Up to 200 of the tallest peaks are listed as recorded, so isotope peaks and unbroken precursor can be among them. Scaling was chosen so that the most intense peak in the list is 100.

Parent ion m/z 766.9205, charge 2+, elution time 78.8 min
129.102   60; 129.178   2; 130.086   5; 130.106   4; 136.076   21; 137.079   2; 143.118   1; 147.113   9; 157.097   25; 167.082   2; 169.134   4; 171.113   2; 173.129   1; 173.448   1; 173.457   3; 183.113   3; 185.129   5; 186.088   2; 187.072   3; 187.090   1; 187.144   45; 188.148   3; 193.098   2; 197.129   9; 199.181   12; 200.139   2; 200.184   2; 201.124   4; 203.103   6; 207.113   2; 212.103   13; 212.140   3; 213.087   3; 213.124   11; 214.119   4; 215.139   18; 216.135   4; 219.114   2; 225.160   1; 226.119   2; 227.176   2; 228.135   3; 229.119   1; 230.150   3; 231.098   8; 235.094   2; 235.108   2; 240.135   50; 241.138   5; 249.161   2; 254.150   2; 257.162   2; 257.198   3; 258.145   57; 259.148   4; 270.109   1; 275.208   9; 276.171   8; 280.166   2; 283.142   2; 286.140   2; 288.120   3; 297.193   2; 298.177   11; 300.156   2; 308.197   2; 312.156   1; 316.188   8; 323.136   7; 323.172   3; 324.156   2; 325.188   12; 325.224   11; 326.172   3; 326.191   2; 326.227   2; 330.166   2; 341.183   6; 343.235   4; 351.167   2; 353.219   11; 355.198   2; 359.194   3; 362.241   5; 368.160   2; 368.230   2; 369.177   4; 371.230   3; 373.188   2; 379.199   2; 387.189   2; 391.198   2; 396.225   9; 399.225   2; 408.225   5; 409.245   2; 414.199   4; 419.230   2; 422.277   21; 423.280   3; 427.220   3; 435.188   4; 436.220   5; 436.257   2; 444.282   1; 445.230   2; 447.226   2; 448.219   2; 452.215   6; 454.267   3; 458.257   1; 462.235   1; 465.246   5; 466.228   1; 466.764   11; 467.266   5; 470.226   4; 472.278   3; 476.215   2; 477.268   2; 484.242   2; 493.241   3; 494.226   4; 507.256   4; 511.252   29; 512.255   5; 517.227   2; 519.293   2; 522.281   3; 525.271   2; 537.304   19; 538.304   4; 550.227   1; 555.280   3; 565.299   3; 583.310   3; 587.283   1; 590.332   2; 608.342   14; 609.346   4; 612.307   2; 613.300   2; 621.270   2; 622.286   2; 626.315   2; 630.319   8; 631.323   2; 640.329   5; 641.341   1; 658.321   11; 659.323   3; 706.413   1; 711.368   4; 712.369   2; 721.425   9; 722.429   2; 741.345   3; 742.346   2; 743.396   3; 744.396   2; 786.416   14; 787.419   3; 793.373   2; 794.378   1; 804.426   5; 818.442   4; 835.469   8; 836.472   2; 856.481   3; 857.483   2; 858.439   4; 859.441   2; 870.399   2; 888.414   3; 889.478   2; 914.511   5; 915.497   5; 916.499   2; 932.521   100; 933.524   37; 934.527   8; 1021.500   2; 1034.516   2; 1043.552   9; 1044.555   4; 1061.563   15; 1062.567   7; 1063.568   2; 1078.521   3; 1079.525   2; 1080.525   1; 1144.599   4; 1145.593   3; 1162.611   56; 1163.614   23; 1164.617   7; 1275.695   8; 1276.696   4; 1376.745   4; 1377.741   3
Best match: GVTITEPNLADFKK
Confidence: almost certain, 99%
Could also be: none found
Elemental formula: C69H113N17O22; Mass error: +1.2 ppm; Matched intensity: 72%; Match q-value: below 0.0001; Neutral mass: 1531.826 Da; Order not fixed by the main ion series: G1-V2
Assignments: a2 (129.102), y1-NH3 (130.086), a2+i (130.106), y1 (147.113), b2 (157.097), int. VT-CO (173.129), int. VT-H2O (183.113), int. LA (185.129), int. AD (187.072), int. TI-CO (187.144), int. TI-CO+i (188.148), int. TI-H2O (197.129), int. NL-CO (200.139), int. VT (201.124), int. TE-CO (203.103), int. PN (212.103), int. TE-H2O (213.087), int. TI (215.139), int. NL (228.135), a3 (230.150), int. TE (231.098), b3-H2O (240.135), b3-H2O+i (241.138), y2-H2O (257.198), b3 (258.145), b3+i (259.148), y2 (275.208), int. FK (276.171), int. TIT-H2O (298.177), int. LAD (300.156), int. TIT (316.188), int. PNL (325.188), int. PNL+i (326.191), a4 (343.235), b4-H2O (353.219), b4 (371.230), int. DFK (391.198), int. PNLA (396.225), int. NLAD (414.199), y3 (422.277), y3+i (423.280), a5 (444.282), int. TITE (445.230), int. LADF (447.226), b5-H2O (454.267), int. ADFK (462.235), y8^2 (466.764), y8^2+i (467.266), b5 (472.278), int. PNLAD (511.252), int. PNLAD+i (512.255), y4-H2O (519.293), y9-H2O^2 (522.281), y4 (537.304), y4+i (538.304), b6-H2O (583.310), y5-H2O (590.332), y5 (608.342), y5+i (609.346), int. PNLADF (658.321), int. PNLADF+i (659.323), y6 (721.425), y6+i (722.429), y7-NH3 (818.442), y7 (835.469), y7+i (836.472), y8-H2O (914.511), y8-NH3 (915.497), y8-NH3+i (916.499), y8 (932.521), y8+i (933.524), y8+2i (934.527), y9-H2O (1043.552), y9-H2O+i (1044.555), y9 (1061.563), y9+i (1062.567), y9+2i (1063.568), y10-H2O (1144.599), y10-H2O+i (1145.593), y10 (1162.611), y10+i (1163.614), y10+2i (1164.617), y11 (1275.695), y11+i (1276.696), y12 (1376.745), y12+i (1377.741)

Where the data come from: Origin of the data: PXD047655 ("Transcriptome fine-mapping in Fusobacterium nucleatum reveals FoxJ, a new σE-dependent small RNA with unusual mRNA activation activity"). The sample was obtained from Fusobacterium nucleatum subsp. nucleatum ATCC 23726. Proteolysis: trypsin. Spectra were recorded on Orbitrap Fusion using HCD fragmentation.